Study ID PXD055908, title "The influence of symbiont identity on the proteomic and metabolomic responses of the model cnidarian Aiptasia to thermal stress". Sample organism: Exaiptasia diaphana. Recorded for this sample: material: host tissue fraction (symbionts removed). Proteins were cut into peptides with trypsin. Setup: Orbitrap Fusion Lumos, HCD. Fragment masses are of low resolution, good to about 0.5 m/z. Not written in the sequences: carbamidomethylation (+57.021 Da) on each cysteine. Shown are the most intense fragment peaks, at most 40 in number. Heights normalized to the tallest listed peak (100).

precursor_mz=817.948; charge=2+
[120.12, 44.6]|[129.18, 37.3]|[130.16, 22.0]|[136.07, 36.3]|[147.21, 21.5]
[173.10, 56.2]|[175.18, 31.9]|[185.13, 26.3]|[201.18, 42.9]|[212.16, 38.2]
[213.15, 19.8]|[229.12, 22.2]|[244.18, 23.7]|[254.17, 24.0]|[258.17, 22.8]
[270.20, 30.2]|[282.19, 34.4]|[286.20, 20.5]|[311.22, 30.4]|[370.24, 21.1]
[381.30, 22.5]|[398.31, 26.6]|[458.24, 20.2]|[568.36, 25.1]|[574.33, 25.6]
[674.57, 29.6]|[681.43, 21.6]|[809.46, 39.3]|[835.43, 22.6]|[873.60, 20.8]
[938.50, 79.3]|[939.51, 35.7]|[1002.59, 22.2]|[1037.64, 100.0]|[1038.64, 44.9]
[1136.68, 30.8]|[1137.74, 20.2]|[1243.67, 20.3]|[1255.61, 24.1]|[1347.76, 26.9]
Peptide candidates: {"SISPNVVEQLFFVR": "very strong, 99%"}
Mods: none
Elemental formula: C76H119N19O21
Explained intensity: 49%
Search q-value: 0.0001
Precursor neutral mass: 1633.881 Da
Peak annotations: 175.18 [y1+] | 568.36 [y4+] | 681.43 [y5+] | 938.50 [y7+] | 1037.64 [y8+] | 1136.68 [y9+] | 1347.76 [y11+] | 674.57 [y11++] | 201.18 [b2+] | 270.20 [b3-H2O+] | 173.10 [a2+] | 120.12 [imm. F] | 939.51 [y7+ isotope] | 1038.64 [y8+ isotope] | 1137.74 [y9+ isotope]